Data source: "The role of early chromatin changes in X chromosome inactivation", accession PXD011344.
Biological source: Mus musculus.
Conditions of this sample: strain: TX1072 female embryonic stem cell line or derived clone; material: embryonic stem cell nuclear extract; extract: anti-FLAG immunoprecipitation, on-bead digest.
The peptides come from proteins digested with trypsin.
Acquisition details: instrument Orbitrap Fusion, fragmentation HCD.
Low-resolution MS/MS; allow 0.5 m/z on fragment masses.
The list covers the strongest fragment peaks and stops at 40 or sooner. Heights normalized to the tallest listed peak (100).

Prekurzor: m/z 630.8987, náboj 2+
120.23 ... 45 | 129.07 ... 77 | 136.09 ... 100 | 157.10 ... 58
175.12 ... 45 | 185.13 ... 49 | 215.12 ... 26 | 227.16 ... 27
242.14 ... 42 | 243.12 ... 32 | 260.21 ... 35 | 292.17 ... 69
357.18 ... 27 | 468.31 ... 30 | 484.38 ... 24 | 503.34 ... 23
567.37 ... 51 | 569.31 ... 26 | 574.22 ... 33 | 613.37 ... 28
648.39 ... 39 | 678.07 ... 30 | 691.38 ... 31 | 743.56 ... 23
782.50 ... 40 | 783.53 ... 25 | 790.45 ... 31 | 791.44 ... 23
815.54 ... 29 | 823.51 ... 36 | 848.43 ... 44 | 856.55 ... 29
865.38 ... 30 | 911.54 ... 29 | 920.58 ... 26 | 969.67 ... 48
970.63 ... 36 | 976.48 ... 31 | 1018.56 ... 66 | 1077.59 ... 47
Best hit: YQLLLKELLK (prob. 0.90)
Mods: none | Elemental formula: C61H105N13O15 | Monoisotopic mass: 1259.7853 Da | Mass error: -2.0 ppm | Matched intensity: 27% | Protein match: Mcf.2 transforming sequence (Mcf2, Q8BLE2) | Position in protein: 740-749 | Taxon: Mus musculus
Marked peaks: 129.07 y1-H2O | 242.14 y2-H2O | 260.21 y2 | 292.17 b2 | 484.38 y4-H2O | 613.37 b5-H2O or y5-NH3 | 743.56 y6 | 856.55 y7 | 969.67 y8 | 970.63 y8 13C